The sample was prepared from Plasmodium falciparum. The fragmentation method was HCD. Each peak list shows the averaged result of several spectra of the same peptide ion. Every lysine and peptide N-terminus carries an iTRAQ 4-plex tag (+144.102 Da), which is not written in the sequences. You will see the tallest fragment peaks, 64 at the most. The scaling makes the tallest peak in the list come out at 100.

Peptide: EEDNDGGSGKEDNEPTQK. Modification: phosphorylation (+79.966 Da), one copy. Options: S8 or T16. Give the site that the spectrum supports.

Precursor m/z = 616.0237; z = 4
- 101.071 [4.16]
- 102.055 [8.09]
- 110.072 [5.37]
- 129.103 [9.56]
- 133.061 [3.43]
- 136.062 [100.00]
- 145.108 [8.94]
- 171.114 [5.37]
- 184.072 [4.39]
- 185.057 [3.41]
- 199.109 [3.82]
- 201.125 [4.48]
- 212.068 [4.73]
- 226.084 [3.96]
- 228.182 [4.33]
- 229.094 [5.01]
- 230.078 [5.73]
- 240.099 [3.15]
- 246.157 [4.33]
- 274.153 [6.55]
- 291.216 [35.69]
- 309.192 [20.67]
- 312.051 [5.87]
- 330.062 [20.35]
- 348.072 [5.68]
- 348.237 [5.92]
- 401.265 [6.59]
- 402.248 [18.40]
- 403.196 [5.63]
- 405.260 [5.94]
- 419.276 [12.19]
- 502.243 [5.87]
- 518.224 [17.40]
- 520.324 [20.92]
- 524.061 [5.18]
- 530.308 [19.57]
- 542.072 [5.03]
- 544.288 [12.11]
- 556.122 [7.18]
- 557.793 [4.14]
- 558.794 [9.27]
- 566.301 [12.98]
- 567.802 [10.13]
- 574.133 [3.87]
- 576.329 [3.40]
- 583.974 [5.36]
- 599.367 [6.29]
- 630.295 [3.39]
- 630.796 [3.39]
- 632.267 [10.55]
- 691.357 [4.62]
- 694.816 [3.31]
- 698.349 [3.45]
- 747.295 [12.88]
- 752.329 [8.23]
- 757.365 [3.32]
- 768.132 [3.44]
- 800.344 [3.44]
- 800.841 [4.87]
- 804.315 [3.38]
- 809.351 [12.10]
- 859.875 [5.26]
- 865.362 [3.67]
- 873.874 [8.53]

Localization to S8 is in line with y_4++ at 309.192 and y_3+ at 520.324; localization to T16 is not. The residue carrying it is S8: EEDNDGGS[Phospho]GKEDNEPTQK.

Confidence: very high, 99%
Peak assignments: immonium Q (101.07); immonium E (102.06); tag ion (145.11); internal-DGG (230.08); a_1+ (246.16); b_1+ (274.15); y_1+ (291.22); y_4++ (309.19); y_2-H2O+ (401.27); y_2-NH3+ (402.25); b_2+ (403.20); y_2+ (419.28); b_3+ (518.22); y_3+ (520.32); y_4-H2O+ (599.37); b_10-H3PO4++ (630.30); b_10-H3PO4++ iso1 (630.80); b_4+ (632.27); b_11-H3PO4++ (694.82); b_5+ (747.30); b_12-H3PO4++ (752.33); b_6+ (804.32); b_13-H3PO4++ (809.35); b_14-H3PO4++ (873.87)